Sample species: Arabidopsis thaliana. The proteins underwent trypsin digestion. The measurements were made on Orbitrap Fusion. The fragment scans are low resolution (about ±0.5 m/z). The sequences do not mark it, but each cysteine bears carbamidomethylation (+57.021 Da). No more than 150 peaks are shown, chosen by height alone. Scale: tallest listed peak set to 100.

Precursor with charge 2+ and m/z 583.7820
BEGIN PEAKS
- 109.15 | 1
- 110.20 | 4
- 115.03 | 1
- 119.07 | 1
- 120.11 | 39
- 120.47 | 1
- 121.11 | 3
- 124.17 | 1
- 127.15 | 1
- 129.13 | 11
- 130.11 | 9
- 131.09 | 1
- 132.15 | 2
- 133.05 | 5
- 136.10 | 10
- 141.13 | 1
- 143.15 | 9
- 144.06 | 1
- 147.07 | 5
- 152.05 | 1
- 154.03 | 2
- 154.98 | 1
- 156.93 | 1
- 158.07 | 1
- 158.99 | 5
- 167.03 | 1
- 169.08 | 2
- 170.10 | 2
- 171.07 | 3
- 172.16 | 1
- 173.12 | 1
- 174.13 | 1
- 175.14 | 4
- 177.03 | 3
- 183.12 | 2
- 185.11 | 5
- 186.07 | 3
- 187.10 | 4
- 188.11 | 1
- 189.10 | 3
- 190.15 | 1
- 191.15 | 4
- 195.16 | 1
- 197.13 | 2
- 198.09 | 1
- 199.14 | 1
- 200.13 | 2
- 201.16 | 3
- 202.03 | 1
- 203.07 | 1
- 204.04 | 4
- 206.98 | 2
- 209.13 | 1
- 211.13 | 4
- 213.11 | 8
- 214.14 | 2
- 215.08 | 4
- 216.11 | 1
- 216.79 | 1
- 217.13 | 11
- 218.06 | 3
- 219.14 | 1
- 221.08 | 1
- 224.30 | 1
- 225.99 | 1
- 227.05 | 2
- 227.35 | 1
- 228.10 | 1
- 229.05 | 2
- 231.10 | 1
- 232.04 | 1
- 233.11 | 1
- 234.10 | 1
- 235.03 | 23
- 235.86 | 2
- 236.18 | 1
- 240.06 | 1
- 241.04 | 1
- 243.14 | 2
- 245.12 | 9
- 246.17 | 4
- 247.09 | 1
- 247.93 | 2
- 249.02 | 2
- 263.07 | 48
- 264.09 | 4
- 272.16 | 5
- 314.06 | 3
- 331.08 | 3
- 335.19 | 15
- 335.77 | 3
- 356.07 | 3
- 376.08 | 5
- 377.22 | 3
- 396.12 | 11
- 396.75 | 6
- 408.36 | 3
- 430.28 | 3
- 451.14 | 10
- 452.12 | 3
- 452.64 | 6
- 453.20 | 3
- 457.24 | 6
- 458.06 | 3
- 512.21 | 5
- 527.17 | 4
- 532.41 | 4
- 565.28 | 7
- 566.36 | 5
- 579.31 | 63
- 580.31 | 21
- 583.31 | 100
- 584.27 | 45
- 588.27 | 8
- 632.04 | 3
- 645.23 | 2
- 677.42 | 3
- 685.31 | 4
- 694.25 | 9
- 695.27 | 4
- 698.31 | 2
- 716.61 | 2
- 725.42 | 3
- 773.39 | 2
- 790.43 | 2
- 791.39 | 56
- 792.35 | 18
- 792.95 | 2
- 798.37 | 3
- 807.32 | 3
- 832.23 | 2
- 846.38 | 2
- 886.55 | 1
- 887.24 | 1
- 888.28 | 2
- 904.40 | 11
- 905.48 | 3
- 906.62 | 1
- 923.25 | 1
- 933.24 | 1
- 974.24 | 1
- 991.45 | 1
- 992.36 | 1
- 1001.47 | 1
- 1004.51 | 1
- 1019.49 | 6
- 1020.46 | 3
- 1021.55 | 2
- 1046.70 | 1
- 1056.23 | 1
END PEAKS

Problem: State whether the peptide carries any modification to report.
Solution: Modifications to report: none.

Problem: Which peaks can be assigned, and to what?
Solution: 147.07: y1; 204.04: y2; 335.19: y3; 579.31: y5; 694.25: y6; 791.39: y7; 396.12: y7²⁺; 904.40: y8; 452.64: y8²⁺; 1019.49: y9; 263.07: b2; 588.27: b5; 685.31: b6; 129.13: y1-H2O; 187.10: y2-NH3; 773.39: y7-H2O; 886.55: y8-H2O; 1001.47: y9-H2O; 245.12: b2-H2O; 235.03: a2; 580.31: y5 isotope; 695.27: y6 isotope; 792.35: y7 isotope; 905.48: y8 isotope

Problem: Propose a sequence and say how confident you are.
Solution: FDLPDPFMGK, 99%

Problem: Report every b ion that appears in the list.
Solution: b2, b5 and b6.